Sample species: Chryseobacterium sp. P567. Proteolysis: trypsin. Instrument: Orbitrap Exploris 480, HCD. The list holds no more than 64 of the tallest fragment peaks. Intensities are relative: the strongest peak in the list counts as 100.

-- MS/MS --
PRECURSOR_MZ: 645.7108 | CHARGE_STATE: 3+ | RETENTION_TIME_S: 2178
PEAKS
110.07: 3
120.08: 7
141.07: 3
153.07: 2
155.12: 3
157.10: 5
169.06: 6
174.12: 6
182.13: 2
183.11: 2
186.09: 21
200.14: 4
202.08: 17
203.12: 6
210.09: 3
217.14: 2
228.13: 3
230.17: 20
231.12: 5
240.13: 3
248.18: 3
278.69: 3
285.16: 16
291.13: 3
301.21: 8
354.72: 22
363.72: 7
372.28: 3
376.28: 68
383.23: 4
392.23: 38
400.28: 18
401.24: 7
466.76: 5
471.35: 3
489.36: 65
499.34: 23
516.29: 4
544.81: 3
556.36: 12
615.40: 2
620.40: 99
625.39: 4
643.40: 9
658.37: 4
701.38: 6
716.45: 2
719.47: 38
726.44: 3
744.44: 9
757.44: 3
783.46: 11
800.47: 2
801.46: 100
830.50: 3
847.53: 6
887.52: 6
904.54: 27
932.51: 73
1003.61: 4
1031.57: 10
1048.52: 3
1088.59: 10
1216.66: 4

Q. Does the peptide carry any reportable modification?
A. Yes, the peptide is modified: a TMT 6/10/11-plex tag on the N-terminus and a TMT 6/10/11-plex tag on K15.

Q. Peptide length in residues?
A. The peptide is 15 residues long.

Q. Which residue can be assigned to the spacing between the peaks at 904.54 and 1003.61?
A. Gap: 99.07 | Match: valine (V) | Residue mass: 99.07

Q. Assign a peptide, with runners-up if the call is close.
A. (+229.16)-AVVGSTGMVGQVMLK(+229.16), secure, 99%

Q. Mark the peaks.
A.
  157.10 internal VG
  186.09 internal GQ
  200.14 internal QV-CO
  203.12 internal MV-CO
  228.13 internal QV
  230.17 intact tag
  231.12 internal MV
  285.16 internal VGQ
  301.21 b1+
  372.28 a2+
  376.28 y1+
  400.28 b2+
  471.35 a3+
  489.36 y2+
  499.34 b3+
  556.36 b4+
  615.40 a5+
  620.40 y3+
  625.39 b5-H2O+
  643.40 b5+
  716.45 a6+
  719.47 y4+
  726.44 b6-H2O+
  744.44 b6+
  783.46 b7-H2O+
  801.46 b7+
  830.50 y5-NH3+
  847.53 y5+
  887.52 y6-NH3+
  904.54 y6+
  932.51 b8+
  1003.61 y7+
  1031.57 b9+
  1088.59 b10+
  1216.66 b11+

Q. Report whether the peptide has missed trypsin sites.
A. No site was missed.

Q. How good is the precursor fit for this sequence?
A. theoretical_mz=645.7106; error=+0.4 ppm.

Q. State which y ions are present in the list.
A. y1, y2, y3, y4, y5, y6 and y7.

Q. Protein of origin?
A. Aspartate-semialdehyde dehydrogenase (asd, A0AAD0YXN7, Chryseobacterium indologenes), residues 4 to 18 (shared; other genes: 1).